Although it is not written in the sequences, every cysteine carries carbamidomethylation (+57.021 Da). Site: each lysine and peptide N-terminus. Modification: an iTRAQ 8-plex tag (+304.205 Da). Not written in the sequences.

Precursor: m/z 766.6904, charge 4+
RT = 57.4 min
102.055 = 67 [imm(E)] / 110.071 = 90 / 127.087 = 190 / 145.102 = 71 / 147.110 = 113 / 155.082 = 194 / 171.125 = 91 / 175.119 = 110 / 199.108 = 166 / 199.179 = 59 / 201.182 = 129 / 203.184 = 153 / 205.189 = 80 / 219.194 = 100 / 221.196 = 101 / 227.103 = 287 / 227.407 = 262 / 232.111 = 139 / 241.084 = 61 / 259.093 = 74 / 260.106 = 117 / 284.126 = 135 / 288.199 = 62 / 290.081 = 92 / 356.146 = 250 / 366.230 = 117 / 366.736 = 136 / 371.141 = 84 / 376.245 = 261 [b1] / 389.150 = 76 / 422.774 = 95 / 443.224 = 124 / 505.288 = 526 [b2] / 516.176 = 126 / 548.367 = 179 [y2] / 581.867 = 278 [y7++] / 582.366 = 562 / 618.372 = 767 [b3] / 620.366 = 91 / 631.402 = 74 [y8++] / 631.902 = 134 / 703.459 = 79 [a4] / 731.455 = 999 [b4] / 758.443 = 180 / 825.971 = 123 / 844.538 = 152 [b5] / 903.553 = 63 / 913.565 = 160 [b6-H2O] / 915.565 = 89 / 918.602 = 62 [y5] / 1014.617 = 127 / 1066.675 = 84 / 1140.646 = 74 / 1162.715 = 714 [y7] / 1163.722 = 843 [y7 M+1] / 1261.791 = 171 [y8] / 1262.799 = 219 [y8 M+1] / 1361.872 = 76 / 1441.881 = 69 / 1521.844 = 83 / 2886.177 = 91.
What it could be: {"AELLISTVGPEECVVPFLTRPK": "strong"}
Chemical formula: C125[13C]14H231N33[15N]2O39S
Monoisotopic mass: 3062.7300 Da
Precursor error: +0.8 ppm
Bonds covered: 9 of 21
Species: Capra hircus
Measured neutral mass: 3062.732 Da
Residues whose order the peaks leave open: S6-V14, P16-F17, L18-R20, P21-K22

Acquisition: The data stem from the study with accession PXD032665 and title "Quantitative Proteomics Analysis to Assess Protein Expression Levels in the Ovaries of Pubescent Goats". organism=Capra hircus. The sample: strain: Anhui white goat; material: ovary; itraq mix: prepubertal and pubertal ovaries. The peptides come from proteins digested with trypsin. The peptides were measured on Q Exactive HF.